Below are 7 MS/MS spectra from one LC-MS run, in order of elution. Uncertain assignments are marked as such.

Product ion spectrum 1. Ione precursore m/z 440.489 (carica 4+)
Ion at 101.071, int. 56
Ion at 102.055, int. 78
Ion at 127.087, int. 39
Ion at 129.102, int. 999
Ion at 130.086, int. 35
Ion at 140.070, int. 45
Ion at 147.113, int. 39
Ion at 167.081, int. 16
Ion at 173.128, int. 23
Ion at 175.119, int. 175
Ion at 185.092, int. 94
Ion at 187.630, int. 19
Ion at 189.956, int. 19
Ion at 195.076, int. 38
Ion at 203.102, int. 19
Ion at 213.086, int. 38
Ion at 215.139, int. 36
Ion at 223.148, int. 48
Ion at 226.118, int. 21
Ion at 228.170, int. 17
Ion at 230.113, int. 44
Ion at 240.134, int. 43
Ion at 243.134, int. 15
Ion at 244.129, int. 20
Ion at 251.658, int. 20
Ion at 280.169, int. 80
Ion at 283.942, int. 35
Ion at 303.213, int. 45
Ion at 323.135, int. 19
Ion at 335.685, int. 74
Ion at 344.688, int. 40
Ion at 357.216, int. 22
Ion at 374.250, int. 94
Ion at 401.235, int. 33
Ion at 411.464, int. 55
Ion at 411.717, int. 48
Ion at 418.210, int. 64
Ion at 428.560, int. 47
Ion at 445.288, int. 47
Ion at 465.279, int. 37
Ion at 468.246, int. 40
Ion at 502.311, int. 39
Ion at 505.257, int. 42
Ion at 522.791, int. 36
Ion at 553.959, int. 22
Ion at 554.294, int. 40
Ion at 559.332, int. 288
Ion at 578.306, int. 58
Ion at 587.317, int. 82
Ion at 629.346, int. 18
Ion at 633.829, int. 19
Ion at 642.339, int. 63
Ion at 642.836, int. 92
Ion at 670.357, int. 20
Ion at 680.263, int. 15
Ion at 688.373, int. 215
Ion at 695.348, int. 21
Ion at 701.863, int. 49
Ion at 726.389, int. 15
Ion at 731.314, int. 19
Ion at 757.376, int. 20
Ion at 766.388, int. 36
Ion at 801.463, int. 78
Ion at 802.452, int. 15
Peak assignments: -
ID: unassigned

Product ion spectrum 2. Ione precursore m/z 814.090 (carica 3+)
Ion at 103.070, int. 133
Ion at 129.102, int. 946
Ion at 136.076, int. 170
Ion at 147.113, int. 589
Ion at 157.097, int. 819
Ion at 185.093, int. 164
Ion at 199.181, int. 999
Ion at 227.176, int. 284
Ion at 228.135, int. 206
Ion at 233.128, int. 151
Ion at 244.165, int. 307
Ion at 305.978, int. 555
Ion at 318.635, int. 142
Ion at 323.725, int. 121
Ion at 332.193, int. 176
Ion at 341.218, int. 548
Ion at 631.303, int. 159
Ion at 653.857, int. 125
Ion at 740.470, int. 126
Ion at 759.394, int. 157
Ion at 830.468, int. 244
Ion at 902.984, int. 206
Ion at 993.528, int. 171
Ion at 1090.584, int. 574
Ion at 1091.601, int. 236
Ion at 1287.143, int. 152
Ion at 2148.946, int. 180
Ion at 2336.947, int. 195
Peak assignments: 147.113 y_1, 332.193 y_3, 830.468 y_7, 993.528 y_8, 1090.584 y_9, 902.984 y_15^2, 227.176 b_2, 341.218 b_3, 129.102 y_1-H2O, 199.181 a_2, 228.135 internal IN, 136.076 imm. Y
ID: IINMYKEIDQTPYKQEINAK at M+1
Reliability: 0.90
Modified residues: none | Protein's organism: Homo sapiens | Order not fixed by the main ion series: M4-Y5, K6-T11, K14-I17, N18-A19

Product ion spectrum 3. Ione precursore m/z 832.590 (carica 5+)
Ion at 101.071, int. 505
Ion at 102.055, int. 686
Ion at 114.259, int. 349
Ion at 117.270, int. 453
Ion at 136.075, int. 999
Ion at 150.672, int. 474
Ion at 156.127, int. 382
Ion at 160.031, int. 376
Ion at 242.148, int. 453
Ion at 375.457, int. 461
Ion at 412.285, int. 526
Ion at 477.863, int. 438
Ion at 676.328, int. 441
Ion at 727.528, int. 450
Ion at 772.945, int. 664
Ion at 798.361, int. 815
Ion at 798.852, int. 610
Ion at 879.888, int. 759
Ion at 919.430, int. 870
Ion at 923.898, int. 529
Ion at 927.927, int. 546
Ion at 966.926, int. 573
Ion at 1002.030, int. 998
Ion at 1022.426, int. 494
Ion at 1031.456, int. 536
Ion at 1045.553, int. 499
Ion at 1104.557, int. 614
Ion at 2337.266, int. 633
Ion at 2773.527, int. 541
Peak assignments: 798.361 y_13^2, 879.888 y_14^2, 966.926 y_16^2, 1031.456 y_17^2, 242.148 b_2, 927.927 b_15^2, 1022.426 y_17-H2O^2, 676.328 b_11-H2O^2, 919.430 b_15-NH3^2, 101.071 a_1, 102.055 imm. E, 136.075 imm. Y
ID: QLHAYEVEYHVLQDELQESSYSC(cam)EDSETLEKLER at M+2
Reliability: 0.55

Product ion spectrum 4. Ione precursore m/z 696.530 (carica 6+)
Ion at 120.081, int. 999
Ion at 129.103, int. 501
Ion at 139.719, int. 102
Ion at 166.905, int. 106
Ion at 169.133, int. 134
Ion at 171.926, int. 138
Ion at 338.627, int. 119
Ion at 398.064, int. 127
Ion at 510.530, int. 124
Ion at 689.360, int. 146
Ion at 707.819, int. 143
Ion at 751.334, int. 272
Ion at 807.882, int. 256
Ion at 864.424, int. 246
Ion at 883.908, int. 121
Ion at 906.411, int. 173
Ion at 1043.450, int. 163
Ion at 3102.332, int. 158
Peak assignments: 906.411 y_7, 1043.450 y_8, 707.819 y_11^2, 751.334 y_12^2, 807.882 y_13^2, 864.424 y_14^2, 120.081 imm. F
ID: IKFDDVVQAIKDHAFVTSSFPVILSIEEHC(cam)SVEQQR at M+2
Reliability: 0.55

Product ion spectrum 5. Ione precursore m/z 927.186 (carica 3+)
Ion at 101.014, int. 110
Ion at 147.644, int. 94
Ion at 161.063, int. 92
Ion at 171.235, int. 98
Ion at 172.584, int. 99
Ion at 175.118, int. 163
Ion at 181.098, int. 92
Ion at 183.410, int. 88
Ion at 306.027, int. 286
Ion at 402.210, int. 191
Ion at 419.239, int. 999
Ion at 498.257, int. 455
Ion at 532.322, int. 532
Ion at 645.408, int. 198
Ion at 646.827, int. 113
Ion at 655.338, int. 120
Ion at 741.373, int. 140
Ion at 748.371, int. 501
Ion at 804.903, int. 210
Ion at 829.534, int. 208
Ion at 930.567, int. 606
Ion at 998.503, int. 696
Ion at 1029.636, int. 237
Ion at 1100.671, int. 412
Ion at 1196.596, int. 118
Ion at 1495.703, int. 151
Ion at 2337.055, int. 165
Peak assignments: 175.118 y_1, 419.239 y_3, 532.322 y_4, 645.408 y_5, 829.534 y_7, 930.567 y_8, 1029.636 y_9, 1100.671 y_10, 998.503 b_9, 1196.596 b_11, 655.338 b_12^2, 748.371 b_14^2, 804.903 b_15^2, 402.210 y_3-NH3, 498.257 internal PTLAD
ID: (ac)-LHTYLAGEAPTLADLAAVTALLLPFR
Reliability: 0.60

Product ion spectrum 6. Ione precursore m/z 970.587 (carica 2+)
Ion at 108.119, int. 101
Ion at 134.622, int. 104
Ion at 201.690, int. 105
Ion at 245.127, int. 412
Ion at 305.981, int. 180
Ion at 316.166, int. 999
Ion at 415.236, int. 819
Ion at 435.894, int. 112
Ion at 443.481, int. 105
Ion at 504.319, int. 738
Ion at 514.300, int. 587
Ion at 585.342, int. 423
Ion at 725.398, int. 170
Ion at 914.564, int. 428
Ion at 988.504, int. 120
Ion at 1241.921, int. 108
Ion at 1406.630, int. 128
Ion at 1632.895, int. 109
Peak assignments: 504.319 y_4, 914.564 y_8, 245.127 b_2, 316.166 b_3, 415.236 b_4, 514.300 b_5, 585.342 b_6, 725.398 b_8-H2O
ID: (+26)-AFAVVASALGIPSLLPFLK
Reliability: 0.40

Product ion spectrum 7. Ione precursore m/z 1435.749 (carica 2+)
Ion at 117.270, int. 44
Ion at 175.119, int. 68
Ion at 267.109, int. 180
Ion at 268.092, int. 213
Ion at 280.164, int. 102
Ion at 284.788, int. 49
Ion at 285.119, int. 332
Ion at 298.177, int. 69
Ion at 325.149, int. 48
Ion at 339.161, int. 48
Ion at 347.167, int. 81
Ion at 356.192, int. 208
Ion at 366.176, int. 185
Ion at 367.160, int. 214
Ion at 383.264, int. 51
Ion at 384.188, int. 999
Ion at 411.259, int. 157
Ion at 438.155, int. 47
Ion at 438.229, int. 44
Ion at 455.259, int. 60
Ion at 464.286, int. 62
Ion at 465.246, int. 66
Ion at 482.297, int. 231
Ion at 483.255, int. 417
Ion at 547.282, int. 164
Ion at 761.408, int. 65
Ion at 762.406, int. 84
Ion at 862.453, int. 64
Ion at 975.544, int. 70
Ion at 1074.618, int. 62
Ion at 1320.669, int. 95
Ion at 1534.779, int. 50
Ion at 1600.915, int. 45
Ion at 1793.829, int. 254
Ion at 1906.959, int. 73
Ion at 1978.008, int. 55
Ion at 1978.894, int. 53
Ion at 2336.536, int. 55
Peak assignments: 175.119 y_1, 347.167 y_3, 547.282 y_5, 761.408 y_7, 862.453 y_8, 975.544 y_9, 1074.618 y_10, 1320.669 y_12, 1534.779 y_14, 1906.959 y_18, 285.119 b_2, 384.188 b_3, 483.255 b_4, 267.109 b_2-H2O, 268.092 b_2-NH3, 366.176 b_3-H2O, 367.160 b_3-NH3, 465.246 b_4-H2O, 762.406 b_7-H2O, 356.192 a_3, 455.259 a_4, 280.164 internal VPT-H2O, 298.177 internal VPT, 411.259 internal PTVL, 482.297 internal PTVLA
ID: (ac)-QNVVPTVLALGSDVDMDVLTTLSLGDR
Reliability: 0.75

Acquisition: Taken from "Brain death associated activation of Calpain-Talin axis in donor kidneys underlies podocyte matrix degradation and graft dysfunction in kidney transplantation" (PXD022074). Sample from Homo sapiens. Conditions of this sample: run type: fraction series; material: kidney cortex biopsy, pooled; fraction: gel slice 06. The digest was prepared with trypsin. Instrument used: Q Exactive HF.